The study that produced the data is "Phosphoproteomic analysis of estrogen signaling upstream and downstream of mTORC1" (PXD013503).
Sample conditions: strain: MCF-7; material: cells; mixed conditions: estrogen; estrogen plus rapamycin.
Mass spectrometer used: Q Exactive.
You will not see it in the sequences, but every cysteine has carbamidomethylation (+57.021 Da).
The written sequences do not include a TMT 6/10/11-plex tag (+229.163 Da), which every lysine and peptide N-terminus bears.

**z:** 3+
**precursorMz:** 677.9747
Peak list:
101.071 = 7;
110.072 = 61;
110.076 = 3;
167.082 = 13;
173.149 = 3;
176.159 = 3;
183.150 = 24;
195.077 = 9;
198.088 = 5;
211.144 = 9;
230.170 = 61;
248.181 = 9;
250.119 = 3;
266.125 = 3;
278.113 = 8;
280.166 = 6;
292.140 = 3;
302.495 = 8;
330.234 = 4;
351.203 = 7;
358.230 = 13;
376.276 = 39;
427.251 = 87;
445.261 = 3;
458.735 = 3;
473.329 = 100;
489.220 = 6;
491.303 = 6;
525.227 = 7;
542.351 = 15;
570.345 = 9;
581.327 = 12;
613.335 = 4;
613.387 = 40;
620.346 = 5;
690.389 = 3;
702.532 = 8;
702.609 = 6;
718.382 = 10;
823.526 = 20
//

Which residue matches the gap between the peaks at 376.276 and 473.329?
The difference is 97.053, which corresponds to proline (P), residue mass 97.053.

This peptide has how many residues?
Its length is 13 residues.

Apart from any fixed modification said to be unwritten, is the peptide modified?
Yep: phosphorylation on S2, phosphorylation on S7 and phosphorylation on S11.

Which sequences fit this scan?
1. QS(+79.97)PGHQS(+79.97)PLAS(+79.97)PK | almost certain, 99%

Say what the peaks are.
101.071: imm. Q, 110.072: imm. H, 183.150: internal PL-CO, 211.144: internal PL, 230.170: cleaved tag, 266.125: internal HQ, 292.140: internal PGH, 330.234: a1, 358.230: b1, 376.276: y1, 427.251: b2-H3PO4, 473.329: y2, 525.227: b2, 542.351: y3-H3PO4, 581.327: b4-H3PO4, 613.387: y4-H3PO4, 718.382: b5-H3PO4, 823.526: y6-H3PO4